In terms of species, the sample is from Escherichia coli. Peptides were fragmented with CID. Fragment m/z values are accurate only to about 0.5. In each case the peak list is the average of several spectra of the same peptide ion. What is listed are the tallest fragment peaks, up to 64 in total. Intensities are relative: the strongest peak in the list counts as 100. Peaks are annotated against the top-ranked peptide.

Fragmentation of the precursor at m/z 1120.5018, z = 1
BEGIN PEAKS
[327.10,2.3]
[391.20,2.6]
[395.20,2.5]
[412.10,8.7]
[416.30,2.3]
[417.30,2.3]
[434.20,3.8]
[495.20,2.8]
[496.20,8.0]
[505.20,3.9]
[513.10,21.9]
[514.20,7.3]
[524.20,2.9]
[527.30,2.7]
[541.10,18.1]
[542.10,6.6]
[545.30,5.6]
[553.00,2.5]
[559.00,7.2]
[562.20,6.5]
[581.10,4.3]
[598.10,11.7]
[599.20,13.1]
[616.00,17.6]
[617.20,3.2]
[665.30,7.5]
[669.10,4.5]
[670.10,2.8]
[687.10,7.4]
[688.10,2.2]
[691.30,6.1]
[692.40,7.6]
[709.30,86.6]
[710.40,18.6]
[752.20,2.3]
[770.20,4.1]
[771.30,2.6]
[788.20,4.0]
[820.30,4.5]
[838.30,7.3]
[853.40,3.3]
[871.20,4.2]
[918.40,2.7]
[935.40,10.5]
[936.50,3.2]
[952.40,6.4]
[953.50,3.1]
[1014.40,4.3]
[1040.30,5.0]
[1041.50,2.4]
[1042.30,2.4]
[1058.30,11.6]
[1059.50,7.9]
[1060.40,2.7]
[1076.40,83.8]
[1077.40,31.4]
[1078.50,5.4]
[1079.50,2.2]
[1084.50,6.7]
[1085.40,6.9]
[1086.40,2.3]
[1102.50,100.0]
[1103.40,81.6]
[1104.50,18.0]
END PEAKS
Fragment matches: 709.30 (y7+); 412.10 (b4+); 616.00 (b6+ +FG); 935.40 (y9-NH3+); 541.10 (b5-H2O+); 598.10 (b6-H2O+); 1102.50 (p-H2O+); 542.10 (b5-H2O+ isotope); 710.40 (y7+ isotope); 936.50 (y9-NH3+ isotope)
Proposed peptide: Q(pyro)GNEFGATTGR (0.99)
PTMs: cyclisation to pyroglutamate on Q1; Molecular formula: C46H69N15O18; Theoretical neutral mass: 1119.4945 Da; Share of listed intensity explained: 38%; Source protein: Adenylosuccinate synthetase (purA, P0A7D4); Order taken from the database: Q1-E4, F5-G6, A7-R11